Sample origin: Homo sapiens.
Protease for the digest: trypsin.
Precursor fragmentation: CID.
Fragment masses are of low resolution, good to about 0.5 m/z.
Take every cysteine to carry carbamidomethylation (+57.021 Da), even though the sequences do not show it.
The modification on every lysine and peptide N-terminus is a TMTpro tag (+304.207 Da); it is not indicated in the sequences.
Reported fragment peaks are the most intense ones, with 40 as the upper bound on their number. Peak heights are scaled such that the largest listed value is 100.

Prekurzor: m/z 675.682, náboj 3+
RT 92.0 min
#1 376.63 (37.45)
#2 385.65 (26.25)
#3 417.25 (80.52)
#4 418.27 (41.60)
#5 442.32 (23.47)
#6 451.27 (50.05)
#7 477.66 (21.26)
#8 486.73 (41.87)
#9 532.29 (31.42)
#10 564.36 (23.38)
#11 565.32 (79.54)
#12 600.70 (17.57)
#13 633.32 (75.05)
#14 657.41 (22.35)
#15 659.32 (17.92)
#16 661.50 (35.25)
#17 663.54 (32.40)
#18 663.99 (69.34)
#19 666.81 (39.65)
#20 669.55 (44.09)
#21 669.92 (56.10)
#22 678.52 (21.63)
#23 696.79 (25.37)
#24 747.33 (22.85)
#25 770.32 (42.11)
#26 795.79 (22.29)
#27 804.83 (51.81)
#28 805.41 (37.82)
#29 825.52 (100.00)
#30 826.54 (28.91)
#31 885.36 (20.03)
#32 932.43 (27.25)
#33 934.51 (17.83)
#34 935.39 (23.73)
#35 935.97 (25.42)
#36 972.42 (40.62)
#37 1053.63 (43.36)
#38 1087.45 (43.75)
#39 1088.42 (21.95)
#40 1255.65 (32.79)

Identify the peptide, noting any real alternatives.
LFIFIDSDHTDNQR
Estimated confidence: high

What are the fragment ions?
385.65 [y6²⁺]; 417.25 [y3]; 477.66 [y8-H2O²⁺]; 486.73 [y8²⁺]; 532.29 [y4]; 565.32 [b2]; 600.70 [y10²⁺]; 633.32 [y5]; 669.92 [parent-H2O³⁺]; 678.52 [b3]; 696.79 [b9²⁺]; 747.33 [b10²⁺]; 770.32 [y6]; 805.41 [b11²⁺]; 825.52 [b4]; 826.54 [b4 isotope]; 885.36 [y7]; 972.42 [y8]; 1053.63 [b6]; 1087.45 [y9]; 1088.42 [y9 isotope]; 1255.65 [b8]

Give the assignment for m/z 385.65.
m/z 385.65: y6²⁺, the last 6 residues (HTDNQR), charge 2+.

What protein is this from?
Protein disulfide-isomerase (P4HB, P07237), residues 287 to 300.

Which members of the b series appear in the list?
b2, b3, b4, b6, b8, b9, b10 and b11.

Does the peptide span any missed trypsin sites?
Missed sites: 0.